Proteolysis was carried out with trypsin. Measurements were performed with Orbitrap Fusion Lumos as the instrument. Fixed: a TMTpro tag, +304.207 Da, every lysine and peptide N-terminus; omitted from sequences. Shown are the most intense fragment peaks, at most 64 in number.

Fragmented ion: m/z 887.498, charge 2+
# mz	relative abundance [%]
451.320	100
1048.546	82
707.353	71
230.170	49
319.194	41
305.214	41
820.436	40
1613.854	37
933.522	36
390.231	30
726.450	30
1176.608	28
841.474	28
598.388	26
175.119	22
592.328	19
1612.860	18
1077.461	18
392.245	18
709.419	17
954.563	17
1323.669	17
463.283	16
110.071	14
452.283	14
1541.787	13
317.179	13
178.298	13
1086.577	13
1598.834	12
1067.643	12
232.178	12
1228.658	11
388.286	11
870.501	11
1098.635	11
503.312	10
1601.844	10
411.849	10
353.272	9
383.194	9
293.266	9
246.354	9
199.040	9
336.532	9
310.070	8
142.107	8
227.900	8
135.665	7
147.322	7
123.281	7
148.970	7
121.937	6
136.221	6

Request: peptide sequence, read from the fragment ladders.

Precursor m/z = 887.498, charge = 2+, neutral mass = 1772.981 Da.

y series | from C-terminus | start H2O + H+ (19.018):
y1 451.320: +432.302 = K(+304.21)
y2 598.388: +147.068 = F
y3 726.450: +128.062 = Q
y4 841.474: +115.024 = D
y5 954.563: +113.089 = L/I
y6 1067.643: +113.080 = L/I
Spacing between the final y ion and MH+: 706.35 = a stretch of undetermined residues

The b series goes from the N-terminus, and its starting value is a proton (1.007):
b1 392.245: +391.238 = S with the terminal +304.21
b2 463.283: +71.038 = A
b3 592.328: +129.045 = E
b4 707.353: +115.025 = D
b5 820.436: +113.083 = L/I
b6 933.522: +113.086 = L/I
b7 1048.546: +115.024 = D
b8 1176.608: +128.062 = Q
b9 1323.669: +147.061 = F
Interval from the last b ion to the full peptide (MH+ less H2O): 432.31 = K(+304.21)

The matched peptide is SAEDLLDQFK, calculated mass 1772.981 Da. Note that the steps do not separate L from I.

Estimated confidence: very high
Peak labels:
cleaved tag	305.214
b1+	392.245
y1+	451.320
b2+	463.283
b3+	592.328
y2+	598.388
b4+	707.353
y3-NH3+	709.419
y3+	726.450
b5+	820.436
y4+	841.474
b6+	933.522
y5+	954.563
b7+	1048.546
y6+	1067.643
b8+	1176.608
b9+	1323.669